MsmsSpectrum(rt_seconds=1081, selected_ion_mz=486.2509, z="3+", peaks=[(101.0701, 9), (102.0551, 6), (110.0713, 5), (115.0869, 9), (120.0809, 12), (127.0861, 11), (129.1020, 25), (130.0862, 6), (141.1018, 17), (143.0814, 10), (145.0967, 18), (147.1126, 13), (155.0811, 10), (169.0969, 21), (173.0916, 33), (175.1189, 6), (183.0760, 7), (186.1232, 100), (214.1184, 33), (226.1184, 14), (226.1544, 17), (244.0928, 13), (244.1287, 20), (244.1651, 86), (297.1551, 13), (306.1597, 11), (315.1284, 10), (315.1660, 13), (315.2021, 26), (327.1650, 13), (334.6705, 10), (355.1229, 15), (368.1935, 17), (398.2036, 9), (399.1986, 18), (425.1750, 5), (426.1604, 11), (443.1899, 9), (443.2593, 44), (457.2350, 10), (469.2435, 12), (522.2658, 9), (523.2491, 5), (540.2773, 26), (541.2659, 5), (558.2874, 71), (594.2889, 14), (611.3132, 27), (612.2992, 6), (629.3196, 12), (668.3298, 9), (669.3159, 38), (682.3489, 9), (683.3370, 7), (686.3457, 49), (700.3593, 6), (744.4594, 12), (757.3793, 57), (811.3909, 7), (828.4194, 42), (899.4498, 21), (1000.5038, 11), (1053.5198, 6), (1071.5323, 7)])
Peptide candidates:
* NVTAATAAAQDGAAPK | very strong
Mods: none
Calculated mass: 1455.7318 Da
Matched intensity: 84%
Cleavages seen: 13 of 15
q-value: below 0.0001
From protein: glutamine--tRNA ligase (SMACR_03036, A0A8S8ZTZ8)
Location: 63-78
Organism: Sordaria macrospora
Stretches of unproven order: N1-V2, G12-A13
Interpreted peaks:
imm(Q): 101.0701
internal AA-CO: 115.0869
y1-H2O: 129.1020
y1-NH3: 130.0862
internal AP-CO: 141.1018
internal AA: 143.0814
internal TA-CO: 145.0967
y1: 147.1126
internal TA-H2O: 155.0811
internal AP: 169.0969
internal TA: 173.0916
a2: 186.1232
b2: 214.1184
internal TAA-H2O: 226.1184
y2-H2O: 226.1544
internal QD: 244.0928
internal TAA: 244.1287
y2: 244.1651
b3-H2O: 297.1551
internal AQD: 315.1284
b3: 315.1660
y3: 315.2021
y7-H2O^2+: 334.6705
b4-H2O: 368.1935
y5: 443.2593
b5: 457.2350
b6-H2O: 540.2773
b6-NH3: 541.2659
b6: 558.2874
b7-H2O: 611.3132
b7-NH3: 612.2992
b7: 629.3196
y7-H2O: 668.3298
y7-NH3: 669.3159
b8-H2O: 682.3489
b8-NH3: 683.3370
y7: 686.3457
b8: 700.3593
y8: 757.3793
y9-NH3: 811.3909
y9: 828.4194
b10: 899.4498
y11: 1000.5038
y12: 1071.5323

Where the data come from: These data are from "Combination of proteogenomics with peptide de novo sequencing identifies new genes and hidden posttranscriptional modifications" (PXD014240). Species of origin: Sordaria macrospora. Conditions of this sample: strain: R19027 (wild type); genotype: wild type; genome: PRJNA391581; material: mycelium; time: 7 days; medium: BMM liquid medium; method: trypsin digestion, pH 8. Protein cleavage by trypsin.